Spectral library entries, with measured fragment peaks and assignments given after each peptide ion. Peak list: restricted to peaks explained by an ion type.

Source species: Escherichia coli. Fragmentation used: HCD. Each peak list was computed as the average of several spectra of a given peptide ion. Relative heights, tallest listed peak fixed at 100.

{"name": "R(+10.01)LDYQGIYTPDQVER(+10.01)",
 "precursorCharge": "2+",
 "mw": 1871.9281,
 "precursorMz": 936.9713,
 "mz": [101.071, 136.075, 143.118, 167.116, 171.112, 185.127, 186.087, 213.087, 228.134, 314.169, 341.145, 395.227, 440.214, 523.286, 541.296, 743.369, 753.375, 828.459, 856.454, 927.958, 991.525, 1017.485, 1019.516, 1092.570, 1102.548, 1120.565, 1187.592, 1314.621, 1332.642, 1478.712],
 "abundance": [17, 36, 14, 14, 15, 100, 7, 14, 8, 7, 28, 79, 7, 17, 88, 14, 16, 13, 19, 37, 9, 12, 14, 14, 9, 16, 13, 12, 34, 20],
 "ion": ["Imm-Q", "Imm-Y", "int GI-CO", "y1-H2O+", "int GI", "y1+", "int QG", "int PD", "int QV", "y2+", "int PDQ", "b3+", "int PDQV", "y4-H2O+", "y4+", "b6+", "y6+", "a7+", "b7+", "precursor-H2O++", "a8+", "y8+", "b8+", "a9+", "b9-H2O+", "b9+", "y10+", "b11-H2O+", "b11+", "y12+"]}
Confidence: very strong, 99%